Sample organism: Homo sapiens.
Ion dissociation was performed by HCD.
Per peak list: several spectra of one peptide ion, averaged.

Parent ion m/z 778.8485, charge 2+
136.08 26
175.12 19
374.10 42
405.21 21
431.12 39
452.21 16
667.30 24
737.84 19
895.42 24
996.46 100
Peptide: QDM(+15.99)GITDIFDETR
How sure: 90%
Mods: oxidation on M3
Calculated mass: 1555.6824 Da
Bonds covered: 5 of 12
Source protein: Serpin B12 (SERPINB12, Q96P63)
Taxon: Homo sapiens
Order not fixed by the main ion series: Q1-I5, D7-I8, F9-D10, E11-T12
Peaks accounted for: 175.12 [y_1]; 374.10 [b_3-NH3]; 405.21 [y_3]; 431.12 [b_4-NH3]; 667.30 [y_5]; 895.42 [y_7]; 996.46 [y_8]